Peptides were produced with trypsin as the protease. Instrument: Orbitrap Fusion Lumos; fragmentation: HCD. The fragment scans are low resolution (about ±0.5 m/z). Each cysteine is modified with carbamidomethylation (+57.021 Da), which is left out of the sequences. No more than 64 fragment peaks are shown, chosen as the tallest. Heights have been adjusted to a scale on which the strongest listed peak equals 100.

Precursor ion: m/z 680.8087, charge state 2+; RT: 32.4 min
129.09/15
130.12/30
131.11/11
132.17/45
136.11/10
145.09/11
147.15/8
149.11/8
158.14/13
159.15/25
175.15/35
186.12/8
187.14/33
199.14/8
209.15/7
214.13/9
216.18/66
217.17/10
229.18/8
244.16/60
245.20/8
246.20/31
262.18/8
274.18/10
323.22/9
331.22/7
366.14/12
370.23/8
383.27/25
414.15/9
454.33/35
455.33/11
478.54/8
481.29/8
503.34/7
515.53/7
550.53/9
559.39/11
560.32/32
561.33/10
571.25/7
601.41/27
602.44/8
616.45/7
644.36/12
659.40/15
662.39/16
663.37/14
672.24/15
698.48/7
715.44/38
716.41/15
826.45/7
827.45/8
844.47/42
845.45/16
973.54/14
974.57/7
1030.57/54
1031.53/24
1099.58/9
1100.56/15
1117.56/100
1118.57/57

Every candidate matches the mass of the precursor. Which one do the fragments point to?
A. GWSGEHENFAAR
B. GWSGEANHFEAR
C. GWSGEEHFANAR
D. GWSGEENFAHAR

The answer is D, GWSGEENFAHAR. b and y ions that find a matching peak: 10 for A, 11 for B, 11 for C and 14 for D.

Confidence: confident
Ion assignments: 1117.56 is y10, 216.18 is a2, 244.16 is b2, 1118.57 is y10 M+1, 1030.57 is y9, 844.47 is y7, 715.44 is y6, 175.15 is y1, 454.33 is y4, 246.20 is y2, 601.41 is y5, 383.27 is y3, 159.15 is Imm-W, 1031.53 is y9 M+1, 845.45 is y7 M+1, 1100.56 is y10-NH3, 716.41 is y6 M+1, 973.54 is y8, 158.14 is y1-NH3, 559.39 is y10^2, 455.33 is y4 M+1, 1099.58 is y10-H2O, 602.44 is y5 M+1, 229.18 is y2-NH3, 827.45 is y7-NH3, 370.23 is b4-H2O, 826.45 is y7-H2O, 331.22 is b3, 974.57 is y8 M+1, 698.48 is y6-NH3